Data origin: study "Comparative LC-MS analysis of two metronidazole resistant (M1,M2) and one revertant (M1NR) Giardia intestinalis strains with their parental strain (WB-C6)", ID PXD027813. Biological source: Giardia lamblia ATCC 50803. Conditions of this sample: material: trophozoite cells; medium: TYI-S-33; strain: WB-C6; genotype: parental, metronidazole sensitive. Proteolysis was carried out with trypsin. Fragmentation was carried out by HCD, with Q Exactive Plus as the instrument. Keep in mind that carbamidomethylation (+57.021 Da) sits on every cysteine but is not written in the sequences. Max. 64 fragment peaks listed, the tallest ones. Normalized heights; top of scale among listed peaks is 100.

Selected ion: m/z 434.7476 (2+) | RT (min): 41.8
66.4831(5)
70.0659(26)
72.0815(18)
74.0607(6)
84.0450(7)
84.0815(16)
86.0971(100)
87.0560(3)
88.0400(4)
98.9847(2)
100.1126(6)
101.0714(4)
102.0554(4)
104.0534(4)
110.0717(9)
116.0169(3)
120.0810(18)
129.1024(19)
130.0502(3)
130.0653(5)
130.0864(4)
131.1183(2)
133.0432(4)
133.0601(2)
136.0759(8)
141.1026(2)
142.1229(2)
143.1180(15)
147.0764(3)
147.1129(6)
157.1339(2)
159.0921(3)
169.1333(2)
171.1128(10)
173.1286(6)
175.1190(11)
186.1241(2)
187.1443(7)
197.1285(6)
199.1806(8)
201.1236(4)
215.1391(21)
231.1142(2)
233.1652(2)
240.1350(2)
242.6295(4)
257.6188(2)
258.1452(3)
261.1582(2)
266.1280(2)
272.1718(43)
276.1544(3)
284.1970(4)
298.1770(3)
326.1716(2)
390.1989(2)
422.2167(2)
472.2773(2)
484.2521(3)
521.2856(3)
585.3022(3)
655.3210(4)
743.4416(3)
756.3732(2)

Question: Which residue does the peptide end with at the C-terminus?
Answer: Arginine (R).

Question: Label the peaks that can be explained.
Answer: 175.1190 -> y1 +R, 272.1718 -> y2 +P, 484.2521 -> y4 +PD, 242.6295 -> y4 2+, 585.3022 -> y5 +T, 171.1128 -> b2 +GL, 284.1970 -> b3 +L, 143.1180 -> a2, 187.1443 -> int(LT-CO), 197.1285 -> int(LT-H2O), 215.1391 -> int(LT), 70.0659 -> immonium P, 74.0607 -> immonium T, 86.0971 -> immonium L/I, 88.0400 -> immonium D

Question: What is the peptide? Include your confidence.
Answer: GLLTPDPR
Reliability: 95%
Alternative assignments: nothing close

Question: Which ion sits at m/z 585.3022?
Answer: The signal at m/z 585.3022 corresponds to y5, namely the last 5 residues (TPDPR), charge 1+.

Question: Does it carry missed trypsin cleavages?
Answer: No site was missed.